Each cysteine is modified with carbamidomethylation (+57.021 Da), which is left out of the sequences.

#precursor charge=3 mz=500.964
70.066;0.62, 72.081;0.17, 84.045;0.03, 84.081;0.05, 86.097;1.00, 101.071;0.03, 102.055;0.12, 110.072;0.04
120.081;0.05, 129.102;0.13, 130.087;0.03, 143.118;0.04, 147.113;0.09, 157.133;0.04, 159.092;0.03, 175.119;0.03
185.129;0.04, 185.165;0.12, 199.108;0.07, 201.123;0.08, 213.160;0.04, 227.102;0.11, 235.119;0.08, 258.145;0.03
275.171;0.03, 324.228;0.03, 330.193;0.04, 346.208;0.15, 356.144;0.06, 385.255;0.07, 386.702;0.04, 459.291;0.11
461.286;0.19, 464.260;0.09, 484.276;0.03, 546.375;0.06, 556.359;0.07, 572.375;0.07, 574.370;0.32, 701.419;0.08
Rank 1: HPLLLPEELLAQK [99%]
Modified residues: none
Molecular formula: C70H117N17O19
Intensity explained: 85%
Cleavages seen: 9 of 12
Protein's organism: Cryptococcus neoformans
Neutral mass: 1499.870 Da
Residues the ladder does not order: H1-P2, P6-E7
Ions assigned:
mz,ion
86.10,immonium L/I
70.07,immonium P
574.37,b5
461.29,b4
346.21,y3
129.10,y1-H2O
102.06,immonium E
459.29,y4
227.10,internal PE
464.26,y8++
147.11,y1
235.12,b2
701.42,y6
572.38,y5
556.36,b5-H2O
199.11,internal PE-CO
356.14,internal PEE
546.38,a5
84.08,immonium K-NH3
110.07,immonium H
185.13,internal LA
157.13,internal LA-CO
330.19,b3-H2O
101.07,immonium Q
84.05,immonium E-H2O
324.23,internal PLL
130.09,y1-NH3
258.15,y2-NH3
275.17,y2

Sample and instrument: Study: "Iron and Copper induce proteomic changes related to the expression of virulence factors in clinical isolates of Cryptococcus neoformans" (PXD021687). Source species: Cryptococcus neoformans VNI. The sample: strain: clinical isolate 2807 (VNI); material: cytoplasmic protein extract of yeast cells; medium: minimal medium. Proteins were digested with trypsin. Instrument for these spectra: Q Exactive HF.